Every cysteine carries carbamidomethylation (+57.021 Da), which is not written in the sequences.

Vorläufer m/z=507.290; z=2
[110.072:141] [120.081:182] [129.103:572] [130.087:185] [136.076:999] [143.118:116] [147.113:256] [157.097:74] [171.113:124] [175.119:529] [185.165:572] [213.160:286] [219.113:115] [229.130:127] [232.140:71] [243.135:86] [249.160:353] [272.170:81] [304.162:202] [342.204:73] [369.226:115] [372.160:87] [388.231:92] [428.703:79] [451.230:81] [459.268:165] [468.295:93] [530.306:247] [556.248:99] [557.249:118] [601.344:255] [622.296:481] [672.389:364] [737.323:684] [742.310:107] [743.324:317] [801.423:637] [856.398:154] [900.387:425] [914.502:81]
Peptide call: VLEAAAAAAAR (0.99)
Modified residues: none
Molecular formula: C43H76N14O14
Calculated monoisotopic mass: 1012.5665 Da
Intensity explained: 31%
Bonds covered: 8 of 10
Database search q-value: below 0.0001
Neutral mass: 1012.565 Da
Order taken from the database: none
Marked peaks:
  175.119 y1
  388.231 y4
  459.268 y5
  530.306 y6
  601.344 y7
  801.423 y9
  914.502 y10
  213.160 b2
  342.204 b3
  229.130 y2-NH3
  185.165 a2

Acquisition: The specimen is from Bombyx mori. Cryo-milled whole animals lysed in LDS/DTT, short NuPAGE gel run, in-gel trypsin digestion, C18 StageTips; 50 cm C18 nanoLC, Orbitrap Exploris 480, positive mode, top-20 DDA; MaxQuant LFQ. Recorded for this sample: material: whole animal; time: pupa, day 3 post-pupation; stage: pupa. The sample was digested using trypsin. Instrument: Orbitrap Exploris 480; fragmentation: HCD.